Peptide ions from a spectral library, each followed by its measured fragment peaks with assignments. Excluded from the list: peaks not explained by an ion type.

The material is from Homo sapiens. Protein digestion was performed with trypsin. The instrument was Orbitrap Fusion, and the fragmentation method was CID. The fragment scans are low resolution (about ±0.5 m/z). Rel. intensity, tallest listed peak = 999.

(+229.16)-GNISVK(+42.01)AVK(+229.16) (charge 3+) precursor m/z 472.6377
358.90 ... 214 (y4^2)
376.39 ... 540 (y1)
408.54 ... 108 (y5^2)
435.92 ... 999 (b6^2)
514.48 ... 52 (b3)
520.99 ... 554 (b8^2)
546.53 ... 343 (y3)
601.34 ... 52 (b4)
700.33 ... 143 (b5)
Assignment confidence: highly likely, 90%

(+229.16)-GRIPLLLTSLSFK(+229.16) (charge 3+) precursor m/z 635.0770
376.30 ... 518 (y1)
440.34 ... 180 (b6^2)
496.89 ... 291 (b7^2)
523.24 ... 342 (y2)
547.26 ... 372 (b8^2)
590.97 ... 787 (b9^2)
610.37 ... 999 (y3)
625.91 ... 286 (y9^2)
647.69 ... 164 (b10^2)
691.03 ... 500 (b11^2)
723.33 ... 185 (y4)
764.53 ... 499 (b12^2)
810.43 ... 213 (y5)
911.52 ... 154 (y6)
Assignment confidence: almost certain, 99%